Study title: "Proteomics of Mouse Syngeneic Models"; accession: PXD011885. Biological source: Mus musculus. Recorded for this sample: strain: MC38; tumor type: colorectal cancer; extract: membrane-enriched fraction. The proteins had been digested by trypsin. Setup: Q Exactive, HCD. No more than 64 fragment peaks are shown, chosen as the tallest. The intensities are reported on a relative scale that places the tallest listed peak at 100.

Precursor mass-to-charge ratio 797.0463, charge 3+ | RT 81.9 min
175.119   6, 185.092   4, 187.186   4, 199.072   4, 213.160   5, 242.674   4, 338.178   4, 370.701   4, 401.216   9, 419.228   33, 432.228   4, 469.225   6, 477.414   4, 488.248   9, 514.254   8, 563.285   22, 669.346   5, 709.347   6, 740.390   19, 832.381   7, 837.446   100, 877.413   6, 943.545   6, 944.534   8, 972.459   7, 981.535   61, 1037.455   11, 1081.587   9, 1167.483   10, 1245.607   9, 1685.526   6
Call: SHLMSLYSAC[+57.0215]SSEVPPGPVDQK
Confidence: 0.60
Alternative assignments: another sequence or form [0.40]
Precursor neutral mass: 2388.117 Da
Explained peaks: 338.178: b3 | 370.701: y7²⁺ | 419.228: y8²⁺ | 469.225: b4 | 563.285: PPGPVD internal | 669.346: b6 | 740.390: y7 | 837.446: y8 | 972.459: b9-H2O